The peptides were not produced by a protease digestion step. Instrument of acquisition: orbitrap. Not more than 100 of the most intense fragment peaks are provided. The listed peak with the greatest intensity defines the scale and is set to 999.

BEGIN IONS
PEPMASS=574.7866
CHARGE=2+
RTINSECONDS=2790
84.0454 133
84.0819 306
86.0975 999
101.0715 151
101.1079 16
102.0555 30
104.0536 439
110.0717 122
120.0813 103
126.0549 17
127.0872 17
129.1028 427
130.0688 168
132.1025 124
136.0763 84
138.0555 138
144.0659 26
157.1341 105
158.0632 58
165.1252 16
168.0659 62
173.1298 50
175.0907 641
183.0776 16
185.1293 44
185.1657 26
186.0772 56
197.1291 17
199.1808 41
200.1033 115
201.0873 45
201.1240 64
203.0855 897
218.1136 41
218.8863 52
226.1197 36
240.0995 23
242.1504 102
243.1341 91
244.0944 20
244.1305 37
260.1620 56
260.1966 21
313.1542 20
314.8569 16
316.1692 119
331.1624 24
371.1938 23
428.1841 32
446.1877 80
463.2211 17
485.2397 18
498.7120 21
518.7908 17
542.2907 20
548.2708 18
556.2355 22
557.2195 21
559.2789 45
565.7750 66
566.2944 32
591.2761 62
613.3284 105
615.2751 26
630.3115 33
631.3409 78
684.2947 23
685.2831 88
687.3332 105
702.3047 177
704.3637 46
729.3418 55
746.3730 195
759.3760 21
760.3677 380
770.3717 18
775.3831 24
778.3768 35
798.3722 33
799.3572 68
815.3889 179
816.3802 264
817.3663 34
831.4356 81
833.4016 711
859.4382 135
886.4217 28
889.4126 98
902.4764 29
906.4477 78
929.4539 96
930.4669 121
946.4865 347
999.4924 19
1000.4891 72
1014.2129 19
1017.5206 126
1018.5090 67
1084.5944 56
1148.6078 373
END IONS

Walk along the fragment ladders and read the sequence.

At charge 2+, a precursor m/z of 574.7866 gives a neutral mass of 1147.559 Da.

y ladder as read from the C-terminus, with water plus a proton (19.018) as the base:
y1 132.1025: +113.0847 = L/I
y2 260.1620: +128.0595 = Q
y(n) 631.3409: +371.1789 = a gap that this step does not resolve
y(n) 746.3730: +115.0321 = D
y(n) 833.4016: +87.0286 = S
y(n) 946.4865: +113.0849 = L/I
y(n) 1017.5206: +71.0341 = A
Gap from the last y ion to MH+: 131.05 = M

From a start of one proton (1.007), the b ions read from the N-terminal end:
b2 203.0855: +202.0782 = a mass that would fit A + M, or C + V, or D + S, or T + T
b3 316.1692: +113.0837 = L/I
b(n) 889.4126: +573.2434 = a gap that this step does not resolve
Step from the final b ion to the whole peptide (MH+ - H2O): 241.14 = a mass that would fit L/I + Q

Putting the steps together: MALSD<gap 371.1789>QL. This is not a full sequence. Leu and Ile weigh the same, so both are written L.

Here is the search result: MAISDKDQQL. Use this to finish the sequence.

371.1789: KDQ, 371.180 by calculation
Its calculated mass is 1147.554 Da, and the precursor gives 1147.559.

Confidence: very high, 99%
Peak assignments: 132.1025 y1, 260.1620 y2, 631.3409 y5, 746.3730 y6, 833.4016 y7, 946.4865 y8, 1017.5206 y9, 203.0855 b2, 316.1692 b3, 889.4126 b8, 242.1504 y2-H2O, 243.1341 y2-NH3, 371.1938 y3-NH3, 485.2397 y4-H2O, 613.3284 y5-H2O, 729.3418 y6-NH3, 815.3889 y7-H2O, 816.3802 y7-NH3, 929.4539 y8-NH3, 1000.4891 y9-NH3, 175.0907 a2, 565.7750 precursor-H2O^2+, 157.1341 AI-CO internal, 173.1298 IS-CO internal, 185.1293 AI internal, 201.1240 IS internal, 244.0944 DQ internal, 244.1305 DK internal, 313.1542 SDK-H2O internal, 331.1624 SDK internal, 446.1877 SDKD internal, 84.0454 immonium Q-NH3, 84.0819 immonium K-NH3, 86.0975 immonium L/I, 101.0715 immonium Q, 101.1079 immonium K, 104.0536 immonium M